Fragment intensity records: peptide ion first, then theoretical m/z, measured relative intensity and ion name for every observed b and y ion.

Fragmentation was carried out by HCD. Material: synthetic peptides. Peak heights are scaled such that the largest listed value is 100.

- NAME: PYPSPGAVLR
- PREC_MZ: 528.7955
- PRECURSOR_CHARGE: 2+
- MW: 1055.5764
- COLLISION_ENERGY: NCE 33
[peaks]
[175.12,14] <y1>
[261.12,15] <b2>
[288.20,2] <y2>
[306.70,24] <y6++>
[350.21,3] <y7++>
[358.18,1] <b3>
[387.27,1] <y3>
[398.74,7] <y8++>
[445.21,1] <b4>
[458.31,2] <y4>
[480.27,2] <y9++>
[515.33,7] <y5>
[612.38,37] <y6>
[699.41,15] <y7>
[796.47,100] <y8>
[959.53,4] <y9>

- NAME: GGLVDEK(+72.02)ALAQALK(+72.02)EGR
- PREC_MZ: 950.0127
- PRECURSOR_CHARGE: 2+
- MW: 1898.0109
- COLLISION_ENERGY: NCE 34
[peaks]
[175.12,28] <y1>
[228.13,51] <b3>
[232.14,29] <y2>
[327.20,8] <b4>
[361.18,27] <y3>
[442.23,4] <b5>
[561.30,29] <y4>
[571.27,4] <b6>
[674.38,24] <y5>
[745.42,37] <y6>
[771.39,2] <b7>
[842.43,2] <b8>
[873.48,49] <y7>
[944.52,97] <y8>
[955.51,4] <b9>
[1057.60,82] <y9>
[1128.64,100] <y10>
[1328.75,47] <y11>
[1457.80,20] <y12>
[1572.82,41] <y13>

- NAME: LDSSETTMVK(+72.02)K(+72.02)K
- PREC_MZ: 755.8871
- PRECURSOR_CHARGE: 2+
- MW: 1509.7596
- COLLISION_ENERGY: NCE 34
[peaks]
[147.11,27] <y1>
[229.12,86] <b2>
[316.15,11] <b3>
[347.23,78] <y2>
[532.22,4] <b5>
[547.34,100] <y3>
[646.41,67] <y4>
[777.45,49] <y5>
[878.50,80] <y6>
[979.55,86] <y7>
[1108.59,29] <y8>
[1195.62,32] <y9>
[1282.66,28] <y10>
[1397.68,26] <y11>

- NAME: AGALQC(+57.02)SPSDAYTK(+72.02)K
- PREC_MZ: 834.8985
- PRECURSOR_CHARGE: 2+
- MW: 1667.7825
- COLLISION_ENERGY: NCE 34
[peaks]
[129.07,13] <b2>
[147.11,10] <y1>
[200.10,90] <b3>
[313.19,39] <b4>
[347.23,38] <y2>
[441.25,12] <b5>
[448.28,53] <y3>
[491.25,9] <y8++>
[534.76,3] <y9++>
[611.34,28] <y4>
[682.38,35] <y5>
[797.40,9] <y6>
[884.44,11] <y7>
[981.49,100] <y8>
[1068.52,72] <y9>